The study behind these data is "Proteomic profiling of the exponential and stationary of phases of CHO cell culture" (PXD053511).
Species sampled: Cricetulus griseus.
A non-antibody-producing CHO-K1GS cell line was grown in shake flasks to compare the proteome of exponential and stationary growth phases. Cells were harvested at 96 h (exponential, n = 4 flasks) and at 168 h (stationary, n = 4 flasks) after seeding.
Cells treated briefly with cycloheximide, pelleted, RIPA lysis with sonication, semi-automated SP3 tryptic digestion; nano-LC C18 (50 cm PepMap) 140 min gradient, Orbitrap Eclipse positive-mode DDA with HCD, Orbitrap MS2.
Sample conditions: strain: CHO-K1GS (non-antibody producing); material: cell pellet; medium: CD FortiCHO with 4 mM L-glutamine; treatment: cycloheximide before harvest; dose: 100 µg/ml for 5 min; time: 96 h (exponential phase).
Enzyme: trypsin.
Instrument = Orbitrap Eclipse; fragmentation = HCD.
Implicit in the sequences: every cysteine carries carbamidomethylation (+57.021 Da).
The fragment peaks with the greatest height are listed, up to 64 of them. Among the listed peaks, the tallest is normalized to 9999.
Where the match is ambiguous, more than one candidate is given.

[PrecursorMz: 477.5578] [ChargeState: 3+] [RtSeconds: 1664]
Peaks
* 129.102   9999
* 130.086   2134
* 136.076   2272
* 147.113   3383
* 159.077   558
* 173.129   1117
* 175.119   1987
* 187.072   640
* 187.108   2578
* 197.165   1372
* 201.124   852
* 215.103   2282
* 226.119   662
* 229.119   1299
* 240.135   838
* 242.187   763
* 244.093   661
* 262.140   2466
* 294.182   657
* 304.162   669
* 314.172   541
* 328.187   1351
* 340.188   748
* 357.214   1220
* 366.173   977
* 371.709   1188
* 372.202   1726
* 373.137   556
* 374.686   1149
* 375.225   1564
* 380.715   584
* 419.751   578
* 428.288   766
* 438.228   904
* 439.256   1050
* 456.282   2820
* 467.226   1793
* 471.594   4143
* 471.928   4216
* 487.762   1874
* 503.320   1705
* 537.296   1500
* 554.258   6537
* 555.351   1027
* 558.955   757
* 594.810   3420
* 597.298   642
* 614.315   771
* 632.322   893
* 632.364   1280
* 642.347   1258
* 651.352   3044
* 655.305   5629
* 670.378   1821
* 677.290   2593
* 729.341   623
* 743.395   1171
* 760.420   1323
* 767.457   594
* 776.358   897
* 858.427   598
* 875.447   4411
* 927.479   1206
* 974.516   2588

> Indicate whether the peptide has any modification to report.
No, none.

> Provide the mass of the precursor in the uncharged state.
1429.652 Da, the result of (m/z minus 1.00728) times 3.

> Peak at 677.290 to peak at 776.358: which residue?
That is a gap of 99.068, so it matches valine (V) (residue mass 99.068).

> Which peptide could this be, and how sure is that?
FDKDGNVTSYER - near certain, 99%

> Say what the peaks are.
175.119 (y1), 304.162 (y2), 467.226 (y3), 554.258 (y4), 655.305 (y5), 677.290 (b6), 776.358 (b7), 136.076 (immonium Y)
Another precursor seems to contribute: KLDVVDQEKIDK, charge 3, m/z 477.27; its peaks: 147.113 (y1), 242.187 (b2), 262.140 (y2), 357.214 (b3), 375.225 (y3), 456.282 (b4), 503.320 (y4), 555.351 (b5), 632.364 (y5), 670.378 (b6), 760.420 (y6), 875.447 (y7), 927.479 (b8), 974.516 (y8)